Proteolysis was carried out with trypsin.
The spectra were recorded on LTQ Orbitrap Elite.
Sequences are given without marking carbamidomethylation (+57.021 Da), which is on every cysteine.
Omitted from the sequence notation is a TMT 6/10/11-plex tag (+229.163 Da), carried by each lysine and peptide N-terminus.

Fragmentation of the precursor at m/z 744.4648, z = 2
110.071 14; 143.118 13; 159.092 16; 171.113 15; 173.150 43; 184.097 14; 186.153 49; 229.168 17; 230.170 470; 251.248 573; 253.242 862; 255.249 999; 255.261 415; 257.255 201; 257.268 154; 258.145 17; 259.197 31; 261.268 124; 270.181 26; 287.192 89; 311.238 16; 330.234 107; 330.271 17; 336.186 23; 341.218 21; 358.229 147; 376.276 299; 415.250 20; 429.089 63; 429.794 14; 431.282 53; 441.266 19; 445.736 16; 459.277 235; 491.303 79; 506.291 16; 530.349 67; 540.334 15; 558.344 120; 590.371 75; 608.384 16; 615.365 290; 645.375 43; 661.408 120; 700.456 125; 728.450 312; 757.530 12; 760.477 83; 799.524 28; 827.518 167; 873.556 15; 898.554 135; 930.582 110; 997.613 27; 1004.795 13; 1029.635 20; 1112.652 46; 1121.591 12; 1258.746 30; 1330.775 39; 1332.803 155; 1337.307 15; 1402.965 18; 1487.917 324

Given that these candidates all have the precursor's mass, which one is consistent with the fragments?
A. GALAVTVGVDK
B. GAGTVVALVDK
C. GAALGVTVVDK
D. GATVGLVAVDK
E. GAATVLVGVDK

D, GATVGLVAVDK. Matched b and y fragment ions: 8 for A, 11 for B, 8 for C, 16 for D and 8 for E.

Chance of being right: 0.99
Annotated peaks:
376.276 y1
491.303 y2
590.371 y3
661.408 y4
760.477 y5
873.556 y6
930.582 y7
287.192 b1
358.229 b2
459.277 b3
558.344 b4
615.365 b5
728.450 b6
827.518 b7
898.554 b8
1112.652 b10
441.266 b3-H2O
540.334 b4-H2O
259.197 a1
330.234 a2
431.282 a3
530.349 a4
700.456 a6
799.524 a7
1487.917 precursor
258.145 internal TVG
270.181 internal VGL
341.218 internal GLVA
230.170 whole tag